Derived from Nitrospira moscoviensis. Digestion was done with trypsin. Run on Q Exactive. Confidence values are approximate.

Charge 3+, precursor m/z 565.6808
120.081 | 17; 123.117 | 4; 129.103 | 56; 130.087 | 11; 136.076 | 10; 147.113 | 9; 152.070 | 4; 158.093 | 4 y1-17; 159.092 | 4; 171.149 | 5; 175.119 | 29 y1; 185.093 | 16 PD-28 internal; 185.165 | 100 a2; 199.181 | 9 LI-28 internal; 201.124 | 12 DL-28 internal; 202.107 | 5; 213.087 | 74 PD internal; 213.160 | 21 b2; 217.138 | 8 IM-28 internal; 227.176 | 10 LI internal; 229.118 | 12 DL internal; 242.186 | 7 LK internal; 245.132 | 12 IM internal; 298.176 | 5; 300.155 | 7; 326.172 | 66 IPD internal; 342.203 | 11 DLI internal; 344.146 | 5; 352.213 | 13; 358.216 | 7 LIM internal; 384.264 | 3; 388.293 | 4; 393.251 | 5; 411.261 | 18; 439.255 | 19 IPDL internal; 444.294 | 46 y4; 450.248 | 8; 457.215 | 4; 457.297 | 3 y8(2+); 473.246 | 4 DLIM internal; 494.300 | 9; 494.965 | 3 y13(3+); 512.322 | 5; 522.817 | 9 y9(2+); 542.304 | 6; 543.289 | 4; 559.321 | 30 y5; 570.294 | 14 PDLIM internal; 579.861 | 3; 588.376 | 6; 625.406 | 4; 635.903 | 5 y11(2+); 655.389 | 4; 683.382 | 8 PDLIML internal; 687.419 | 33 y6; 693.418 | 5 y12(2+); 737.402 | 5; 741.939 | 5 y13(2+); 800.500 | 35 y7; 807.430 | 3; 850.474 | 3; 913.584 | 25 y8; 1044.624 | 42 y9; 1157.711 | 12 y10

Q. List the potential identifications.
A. VIPDLIMLLKDGVLR
How sure: 99%